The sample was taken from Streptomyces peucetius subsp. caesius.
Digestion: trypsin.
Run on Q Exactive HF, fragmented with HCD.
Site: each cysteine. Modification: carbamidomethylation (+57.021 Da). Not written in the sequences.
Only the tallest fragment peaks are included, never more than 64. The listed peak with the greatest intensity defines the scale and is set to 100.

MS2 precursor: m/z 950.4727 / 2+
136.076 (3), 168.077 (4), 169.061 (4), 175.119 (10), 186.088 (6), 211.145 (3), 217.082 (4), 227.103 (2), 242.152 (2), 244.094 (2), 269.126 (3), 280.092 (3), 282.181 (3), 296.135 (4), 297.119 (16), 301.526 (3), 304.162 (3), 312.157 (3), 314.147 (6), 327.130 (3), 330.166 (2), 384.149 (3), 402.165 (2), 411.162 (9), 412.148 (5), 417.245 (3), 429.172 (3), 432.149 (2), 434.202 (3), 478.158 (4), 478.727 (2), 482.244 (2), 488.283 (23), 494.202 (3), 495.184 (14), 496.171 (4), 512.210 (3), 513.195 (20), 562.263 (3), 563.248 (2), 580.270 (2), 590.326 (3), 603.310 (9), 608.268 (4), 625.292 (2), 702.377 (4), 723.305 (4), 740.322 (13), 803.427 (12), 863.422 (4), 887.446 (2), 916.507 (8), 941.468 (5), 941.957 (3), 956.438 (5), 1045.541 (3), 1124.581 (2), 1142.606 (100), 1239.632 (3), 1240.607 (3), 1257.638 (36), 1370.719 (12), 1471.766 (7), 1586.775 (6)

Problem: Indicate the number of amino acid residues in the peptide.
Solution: Its length is 17 residues.

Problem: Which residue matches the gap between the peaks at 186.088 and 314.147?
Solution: A residue mass of 128.059, that of glutamine (Q), matches the observed gap of 128.059.

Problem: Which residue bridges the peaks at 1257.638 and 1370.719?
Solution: A gap of 113.081 fits leucine or isoleucine (L/I), residue mass 113.084.

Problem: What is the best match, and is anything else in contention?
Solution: QGQDTIDPELTVDALER
Reliability: near certain, 99%

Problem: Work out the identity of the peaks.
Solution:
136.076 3 unassigned
168.077 4 b2-H2O
169.061 4 b2-NH3
175.119 10 y1
186.088 6 b2
211.145 3 unassigned
217.082 4 int. DT
227.103 2 int. PE
242.152 2 unassigned
244.094 2 int. QD
269.126 3 unassigned
280.092 3 unassigned
282.181 3 unassigned
296.135 4 b3-H2O
297.119 16 b3-NH3
301.526 3 unassigned
304.162 3 y2
312.157 3 int. DTI-H2O
314.147 6 b3
327.130 3 unassigned
330.166 2 int. DTI
384.149 3 unassigned
402.165 2 int. GQDT
411.162 9 b4-H2O
412.148 5 b4-NH3
417.245 3 y3
429.172 3 b4
432.149 2 unassigned
434.202 3 unassigned
478.158 4 unassigned
478.727 2 unassigned
482.244 2 unassigned
488.283 23 y4
494.202 3 unassigned
495.184 14 unassigned
496.171 4 unassigned
512.210 3 b5-H2O
513.195 20 b5-NH3
562.263 3 unassigned
563.248 2 unassigned
580.270 2 unassigned
590.326 3 unassigned
603.310 9 y5
608.268 4 unassigned
625.292 2 b6-H2O
702.377 4 y6
723.305 4 unassigned
740.322 13 b7-H2O
803.427 12 y7
863.422 4 unassigned
887.446 2 unassigned
916.507 8 y8
941.468 5 prec-H2O 2+
941.957 3 prec-NH3 2+
956.438 5 unassigned
1045.541 3 unassigned
1124.581 2 unassigned
1142.606 100 y10
1239.632 3 y11-H2O
1240.607 3 y11-NH3
1257.638 36 y11
1370.719 12 y12
1471.766 7 y13
1586.775 6 unassigned

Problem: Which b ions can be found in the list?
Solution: b2, b3 and b4.

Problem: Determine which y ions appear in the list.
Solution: y1, y2, y3, y4, y5, y6, y7, y8, y10, y11, y12 and y13.

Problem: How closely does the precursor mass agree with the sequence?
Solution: Calculation gives m/z 950.4684, hence an error of +4.6 ppm.

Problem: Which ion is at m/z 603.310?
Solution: m/z 603.310 is y5: the last 5 residues (DALER), charge 1+.